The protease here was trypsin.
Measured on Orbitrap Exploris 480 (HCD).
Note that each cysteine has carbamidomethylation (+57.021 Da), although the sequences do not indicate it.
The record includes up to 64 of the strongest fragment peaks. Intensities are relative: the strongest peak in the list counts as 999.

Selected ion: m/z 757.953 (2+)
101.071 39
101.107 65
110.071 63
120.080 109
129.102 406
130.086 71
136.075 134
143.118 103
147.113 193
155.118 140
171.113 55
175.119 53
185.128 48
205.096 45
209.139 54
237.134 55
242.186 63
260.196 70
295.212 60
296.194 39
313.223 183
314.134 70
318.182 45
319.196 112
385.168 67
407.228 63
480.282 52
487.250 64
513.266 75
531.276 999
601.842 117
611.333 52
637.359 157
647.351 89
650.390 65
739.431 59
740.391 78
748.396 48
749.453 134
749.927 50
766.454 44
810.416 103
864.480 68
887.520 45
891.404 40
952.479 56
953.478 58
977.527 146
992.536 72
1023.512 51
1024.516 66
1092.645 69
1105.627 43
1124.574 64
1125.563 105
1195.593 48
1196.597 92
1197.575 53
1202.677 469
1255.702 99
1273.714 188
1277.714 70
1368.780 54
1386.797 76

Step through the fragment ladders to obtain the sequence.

For precursor m/z 757.953 and charge 2+: neutral mass 1513.891 Da.

The y ladder begins at 19.018 (water plus a proton) and is read from the C-terminus:
y1 147.113: +128.095 = K
y2 260.196: +113.083 = L/I
y4 480.282: +220.086 = a gap (could be G + Y, in either order)
y6 650.390: +170.108 = a gap (could be A + V, or G + L/I, in either order)
y7 749.453: +99.063 = V
y8 864.480: +115.027 = D
y9 992.536: +128.056 = Q
y10 1105.627: +113.091 = L/I
y11 1202.677: +97.050 = P
y12 1273.714: +71.037 = A
y13 1386.797: +113.083 = L/I
End of the y ladder to MH+: 128.10 = K

b ladder, read from the N-terminal end, beginning with a proton (1.007):
b2 242.186: +241.179 = a gap (could be K + L/I, in either order)
b3 313.223: +71.037 = A
b ion 1092.645: +779.422 = a stretch of undetermined residues
b ion 1255.702: +163.057 = Y
b ion 1368.780: +113.078 = L/I
From: last b ion; to: whole peptide (MH+ - H2O); difference: 128.11 = K

Between the cleavages of b 1092.645 and y 480.282, by the precursor mass: 57.02 = G

Together the steps give KLAPLQDV<gap 170.108>GYLK, with each open stretch written as its mass. I and L are not distinguished.

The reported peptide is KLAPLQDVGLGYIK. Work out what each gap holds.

170.108 Da is GL, whose residues add up to 170.106.
Its calculated mass is 1513.887 Da, and the precursor gives 1513.891.

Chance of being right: 99%
Fragment assignments: 147.113 y1; 260.196 y2; 480.282 y4; 650.390 y6; 749.453 y7; 864.480 y8; 992.536 y9; 1105.627 y10; 1202.677 y11; 601.842 y11 2+; 1273.714 y12; 637.359 y12 2+; 1386.797 y13; 242.186 b2; 313.223 b3; 1092.645 b11; 1255.702 b12; 1368.780 b13; 129.102 y1-H2O; 130.086 y1-NH3; 295.212 b3-H2O; 296.194 b3-NH3; 101.107 a1; 101.071 imm(Q); 136.075 imm(Y)